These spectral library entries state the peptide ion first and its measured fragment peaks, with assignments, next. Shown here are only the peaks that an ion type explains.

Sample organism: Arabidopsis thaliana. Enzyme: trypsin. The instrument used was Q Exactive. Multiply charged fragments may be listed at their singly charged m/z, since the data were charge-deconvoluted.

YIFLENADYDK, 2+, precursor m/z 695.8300
120.080 16 imm. F
129.101 4 y1-H2O
130.086 3 y1-NH3
136.075 71 imm. Y
147.112 5 y1
233.163 17 int IF-CO
244.091 4 int EN
249.158 100 a2
261.158 9 int IF
262.138 6 y2
277.153 41 b2
390.201 4 int FLE
424.220 8 b3
425.201 11 y3
540.227 9 y4
611.264 8 y5
725.305 21 y6
836.332 9 y7-H2O
854.348 35 y7
967.433 32 y8
1114.499 86 y9
1227.583 3 y10
Reliability: 0.99

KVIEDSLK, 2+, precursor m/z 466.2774
129.101 95 y1-H2O
130.085 7 y1-NH3
147.112 37 y1
200.174 3 a2
228.169 3 b2
260.194 17 y2
313.256 3 a3
347.226 24 y3
462.253 9 y4
591.295 11 y5
704.378 100 y6
785.435 4 b7
803.443 87 y7
931.534 82 precursor
Reliability: 0.99

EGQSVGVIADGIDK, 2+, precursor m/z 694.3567
129.102 4 y1-H2O
147.112 3 y1
159.112 1 int SV-CO
169.060 4 b2-H2O
186.086 9 int GQ
187.070 2 b2
187.107 2 int SV
198.086 3 int QS-H2O
216.097 3 int QS
244.092 1 int ADG
244.128 1 y2-H2O
262.138 9 y2
297.118 21 b3-H2O
315.127 8 b3
357.174 2 int IADG
384.149 12 b4-H2O
402.160 3 b4
432.243 20 y4
483.218 4 b5-H2O
540.238 4 b6-H2O
547.270 11 y5
592.317 2 y12-H2O^2
618.306 25 y6
731.389 31 y7
830.458 9 y8
869.465 1 y9-H2O
887.478 100 y9
986.548 17 y10
1073.578 26 y11
Reliability: 0.99

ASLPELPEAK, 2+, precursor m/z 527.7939
129.102 6 y1-H2O
130.086 1 y1-NH3
147.112 4 y1
159.076 2 b2
218.148 5 y2
227.101 11 int PE
254.148 7 b3-H2O
444.243 22 y4
557.325 8 y5
686.369 3 y6
783.419 100 y7
Reliability: 0.99